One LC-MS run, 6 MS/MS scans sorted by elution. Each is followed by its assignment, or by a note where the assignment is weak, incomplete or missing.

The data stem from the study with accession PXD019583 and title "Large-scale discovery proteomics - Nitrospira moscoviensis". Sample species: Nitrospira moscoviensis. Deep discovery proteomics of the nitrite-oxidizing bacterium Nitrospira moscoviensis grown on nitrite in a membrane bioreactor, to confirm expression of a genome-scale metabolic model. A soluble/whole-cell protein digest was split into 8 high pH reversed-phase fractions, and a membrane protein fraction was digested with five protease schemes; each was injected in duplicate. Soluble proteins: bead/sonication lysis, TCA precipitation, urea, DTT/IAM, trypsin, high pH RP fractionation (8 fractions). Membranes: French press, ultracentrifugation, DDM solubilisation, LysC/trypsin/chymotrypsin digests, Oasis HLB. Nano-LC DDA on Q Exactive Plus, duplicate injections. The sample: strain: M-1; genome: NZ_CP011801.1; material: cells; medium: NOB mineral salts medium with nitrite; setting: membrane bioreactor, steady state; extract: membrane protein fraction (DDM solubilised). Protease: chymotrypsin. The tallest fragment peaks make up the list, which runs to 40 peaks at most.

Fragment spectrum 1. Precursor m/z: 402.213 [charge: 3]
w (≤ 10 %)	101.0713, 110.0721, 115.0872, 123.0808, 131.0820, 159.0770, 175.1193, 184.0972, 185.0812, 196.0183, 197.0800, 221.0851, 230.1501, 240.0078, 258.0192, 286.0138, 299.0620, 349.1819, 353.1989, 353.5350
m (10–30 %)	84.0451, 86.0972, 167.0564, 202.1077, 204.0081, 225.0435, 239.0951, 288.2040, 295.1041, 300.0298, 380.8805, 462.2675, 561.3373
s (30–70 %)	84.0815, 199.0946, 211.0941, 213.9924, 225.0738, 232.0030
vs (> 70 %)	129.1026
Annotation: -
Assignment: unknown

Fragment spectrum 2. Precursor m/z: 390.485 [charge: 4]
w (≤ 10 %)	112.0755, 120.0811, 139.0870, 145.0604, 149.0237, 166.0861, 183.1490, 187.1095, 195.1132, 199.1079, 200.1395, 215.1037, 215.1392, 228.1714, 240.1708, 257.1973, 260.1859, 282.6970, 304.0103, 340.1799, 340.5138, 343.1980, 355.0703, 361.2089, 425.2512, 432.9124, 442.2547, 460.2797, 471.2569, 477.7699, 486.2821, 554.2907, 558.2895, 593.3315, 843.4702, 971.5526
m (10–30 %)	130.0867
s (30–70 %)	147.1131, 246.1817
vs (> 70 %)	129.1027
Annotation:
129.1027 → b2^2
246.1817 → y2
147.1131 → y1
130.0867 → y1-NH3
361.2089 → y3
460.2797 → y4
228.1714 → y2-H2O
187.1095 → int. VD-CO
971.5526 → b9
215.1037 → int. VD
343.1980 → y3-H2O
257.1973 → b2
240.1708 → b2-NH3
486.2821 → b9^2
477.7699 → b9-NH3^2
200.1395 → int. AK
145.0604 → int. SG
Assignment: KKKLEESGAKVDVK
Reliability: 90%

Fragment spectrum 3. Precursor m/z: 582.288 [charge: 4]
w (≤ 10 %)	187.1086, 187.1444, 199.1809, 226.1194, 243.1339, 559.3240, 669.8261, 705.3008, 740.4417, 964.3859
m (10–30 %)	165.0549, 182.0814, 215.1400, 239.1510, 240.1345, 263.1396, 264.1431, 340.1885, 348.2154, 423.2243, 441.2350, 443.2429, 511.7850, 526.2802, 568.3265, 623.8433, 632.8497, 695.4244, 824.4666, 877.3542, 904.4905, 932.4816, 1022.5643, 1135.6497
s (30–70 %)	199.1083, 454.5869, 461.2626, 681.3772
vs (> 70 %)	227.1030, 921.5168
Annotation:
921.5168 → y7
227.1030 → int. PE
199.1083 → int. TP
461.2626 → y7^2
681.3772 → y11^2
454.5869 → y11^3
340.1885 → int. PEL
1022.5643 → y8
215.1400 → int. LT
695.4244 → y5
441.2350 → int. PELT
632.8497 → y10^2
568.3265 → y9^2
182.0814 → y1
348.2154 → y5^2
240.1345 → b2-NH3
1135.6497 → y9
511.7850 → y8^2
904.4905 → y7-NH3
239.1510 → b2-H2O
877.3542 → b7
443.2429 → b3
623.8433 → y10-H2O^2
526.2802 → b4-CH4SO
824.4666 → y6
243.1339 → int. EL
964.3859 → b8
187.1444 → int. LT-CO
559.3240 → y9-H2O^2
740.4417 → int. PETKRK
705.3008 → b5
Assignment: KQWM(ox)DDGSPELTPETKRKY selected as M+1
Reliability: 99%

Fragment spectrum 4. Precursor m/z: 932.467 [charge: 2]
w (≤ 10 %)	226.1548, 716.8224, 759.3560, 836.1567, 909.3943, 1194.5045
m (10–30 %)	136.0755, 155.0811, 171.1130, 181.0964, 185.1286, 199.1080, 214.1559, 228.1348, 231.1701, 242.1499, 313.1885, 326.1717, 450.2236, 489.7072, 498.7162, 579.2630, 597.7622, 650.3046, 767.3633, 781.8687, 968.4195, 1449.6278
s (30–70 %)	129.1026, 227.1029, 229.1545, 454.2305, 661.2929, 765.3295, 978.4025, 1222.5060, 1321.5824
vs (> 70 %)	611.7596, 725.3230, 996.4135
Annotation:
611.7596 → b11^2
725.3230 → b13^2
996.4135 → b9
227.1029 → int. PE
661.2929 → b12^2
765.3295 → b6
454.2305 → int. PEVQ
978.4025 → b9-H2O
1222.5060 → b11
1321.5824 → b12
326.1717 → int. PEV
228.1348 → int. VQ
242.1499 → int. QI
781.8687 → b14^2
1449.6278 → b13
579.2630 → b4
489.7072 → b9-H2O^2
450.2236 → b3
199.1080 → int. PE-CO
185.1286 → int. IA
498.7162 → b9^2
171.1130 → int. AV
968.4195 → a9
231.1701 → y2
313.1885 → int. QIA
650.3046 → b5
214.1559 → int. QI-CO
909.3943 → b8
Assignment: (fo)-RQHEADSGSPEVQIAVL
Reliability: 75%

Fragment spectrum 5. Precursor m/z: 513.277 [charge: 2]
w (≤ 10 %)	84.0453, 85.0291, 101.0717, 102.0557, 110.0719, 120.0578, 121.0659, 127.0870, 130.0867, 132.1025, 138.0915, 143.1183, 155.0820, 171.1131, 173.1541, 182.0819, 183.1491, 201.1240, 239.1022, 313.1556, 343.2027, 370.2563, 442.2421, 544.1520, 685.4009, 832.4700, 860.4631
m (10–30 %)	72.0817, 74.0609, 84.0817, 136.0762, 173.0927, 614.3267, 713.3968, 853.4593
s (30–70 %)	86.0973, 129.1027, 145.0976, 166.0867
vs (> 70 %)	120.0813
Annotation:
120.0813 → imm(F)
145.0976 → a2
86.0973 → imm(L/I)
166.0867 → y1
72.0817 → imm(V)
853.4593 → y7
74.0609 → a1
614.3267 → b6
173.0927 → b2
713.3968 → b7
685.4009 → a7
832.4700 → a8
442.2421 → int. GLRD
313.1556 → y2
860.4631 → b8
343.2027 → b4
155.0820 → b2-H2O
171.1131 → int. GL
143.1183 → int. GL-CO
Assignment: TAGLRDVFF
Reliability: 99%

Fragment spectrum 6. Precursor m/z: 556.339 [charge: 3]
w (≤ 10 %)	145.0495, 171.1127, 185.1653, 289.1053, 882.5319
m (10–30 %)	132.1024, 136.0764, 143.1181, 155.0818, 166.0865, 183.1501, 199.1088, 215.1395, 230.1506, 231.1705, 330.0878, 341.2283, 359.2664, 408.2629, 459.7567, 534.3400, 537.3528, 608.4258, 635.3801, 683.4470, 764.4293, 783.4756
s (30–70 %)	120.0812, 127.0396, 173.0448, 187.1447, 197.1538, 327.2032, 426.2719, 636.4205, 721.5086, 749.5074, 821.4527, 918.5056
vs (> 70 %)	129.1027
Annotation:
636.4205 → b6
918.5056 → y8
821.4527 → y7
721.5086 → a7
120.0812 → imm(F)
749.5074 → b7
608.4258 → a6
459.7567 → y8^2
537.3528 → b5
341.2283 → b3
534.3400 → y4
764.4293 → y6
166.0865 → y1
Assignment: ALRPVVLPGETIRVF
Reliability: 99%